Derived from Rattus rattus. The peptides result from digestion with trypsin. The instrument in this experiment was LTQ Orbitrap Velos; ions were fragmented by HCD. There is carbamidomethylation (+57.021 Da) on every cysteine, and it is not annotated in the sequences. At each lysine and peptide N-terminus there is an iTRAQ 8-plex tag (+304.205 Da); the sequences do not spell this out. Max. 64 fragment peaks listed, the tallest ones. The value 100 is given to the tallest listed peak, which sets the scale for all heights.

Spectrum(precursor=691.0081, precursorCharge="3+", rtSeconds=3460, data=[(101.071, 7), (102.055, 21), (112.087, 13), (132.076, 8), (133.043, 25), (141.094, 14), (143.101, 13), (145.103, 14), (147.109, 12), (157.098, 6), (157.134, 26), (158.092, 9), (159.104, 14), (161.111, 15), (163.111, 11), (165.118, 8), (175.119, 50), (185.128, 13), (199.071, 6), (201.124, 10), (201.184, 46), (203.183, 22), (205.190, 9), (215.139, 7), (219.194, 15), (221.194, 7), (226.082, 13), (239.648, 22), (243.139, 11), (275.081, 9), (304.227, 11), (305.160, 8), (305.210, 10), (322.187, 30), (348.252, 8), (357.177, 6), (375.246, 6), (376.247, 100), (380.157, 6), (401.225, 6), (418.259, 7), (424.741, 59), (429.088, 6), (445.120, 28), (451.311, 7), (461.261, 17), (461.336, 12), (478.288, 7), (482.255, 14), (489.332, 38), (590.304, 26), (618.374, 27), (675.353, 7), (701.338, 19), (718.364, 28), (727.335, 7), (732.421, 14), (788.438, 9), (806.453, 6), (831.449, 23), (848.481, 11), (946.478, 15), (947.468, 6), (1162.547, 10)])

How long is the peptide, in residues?
Length: 14 residues.

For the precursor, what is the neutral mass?
By the relation M = (m/z − 1.00728) × 3, M is 2070.002 Da.

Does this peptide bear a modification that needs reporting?
No, none.

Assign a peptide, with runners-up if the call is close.
ALENCSEDLQERFR (99%)

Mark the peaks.
* 101.07 = immonium Q
* 102.06 = immonium E
* 112.09 = immonium R-NH3
* 133.04 = immonium C(cam)
* 158.09 = y(1)-NH3
* 175.12 = y(1)
* 239.65 = y(3)++
* 275.08 = internal-NC
* 305.16 = y(2)-NH3
* 305.21 = intact tag
* 322.19 = y(2)
* 348.25 = a(1)
* 357.18 = internal-LEN
* 376.25 = b(1)
* 424.74 = y(6)++
* 461.26 = y(3)-NH3
* 461.34 = a(2)
* 478.29 = y(3)
* 482.26 = y(7)++
* 489.33 = b(2)
* 618.37 = b(3)
* 718.36 = y(5)-NH3
* 727.34 = y(11)++
* 732.42 = b(4)
* 831.45 = y(6)-NH3
* 848.48 = y(6)
* 946.48 = y(7)-NH3
* 947.47 = y(7)-NH3 M+1
* 1162.55 = y(9)-NH3

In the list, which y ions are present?
y1, y2, y3, y6, y7 and y11.

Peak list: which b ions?
b1, b2, b3 and b4.

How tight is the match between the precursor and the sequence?
Calculated m/z 691.0108 implies an error of -4.0 ppm.

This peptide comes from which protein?
Carbonyl reductase [NADPH] 3 (Cbr3, B2GV72, Rattus norvegicus), residues 146 to 159.